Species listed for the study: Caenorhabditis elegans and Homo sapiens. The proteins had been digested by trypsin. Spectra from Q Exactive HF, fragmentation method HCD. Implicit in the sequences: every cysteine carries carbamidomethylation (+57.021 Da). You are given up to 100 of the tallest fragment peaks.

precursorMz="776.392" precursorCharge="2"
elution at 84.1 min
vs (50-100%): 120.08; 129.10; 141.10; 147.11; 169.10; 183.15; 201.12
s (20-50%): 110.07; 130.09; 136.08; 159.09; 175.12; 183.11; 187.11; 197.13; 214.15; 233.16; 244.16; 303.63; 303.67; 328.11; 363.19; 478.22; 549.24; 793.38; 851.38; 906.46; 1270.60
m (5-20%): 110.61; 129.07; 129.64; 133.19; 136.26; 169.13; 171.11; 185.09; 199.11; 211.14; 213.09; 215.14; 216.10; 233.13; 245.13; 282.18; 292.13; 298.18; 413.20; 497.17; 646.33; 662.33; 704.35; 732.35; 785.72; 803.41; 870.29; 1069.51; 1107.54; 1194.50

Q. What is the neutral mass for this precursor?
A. Multiplying (m/z − 1.00728) by 2 gives a neutral mass of 1550.769 Da.

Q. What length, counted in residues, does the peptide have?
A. Number of residues: 14.

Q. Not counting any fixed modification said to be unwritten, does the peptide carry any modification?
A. No reportable modification.

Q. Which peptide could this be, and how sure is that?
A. APISNYIMLADTDK (90%)

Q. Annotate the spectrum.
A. 147.11 y1; 363.19 y3; 478.22 y4; 549.24 y5; 662.33 y6; 793.38 y7; 906.46 y8; 1069.51 y9; 1270.60 y11; 169.10 b2; 282.18 b3; 646.33 b6; 129.10 y1-H2O; 130.09 y1-NH3; 732.35 y13-NH3^2; 141.10 a2; 298.18 internal PIS; 136.08 Y immonium

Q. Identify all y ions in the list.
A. y1, y3, y4, y5, y6, y7, y8, y9 and y11.

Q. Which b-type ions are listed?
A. b2, b3 and b6.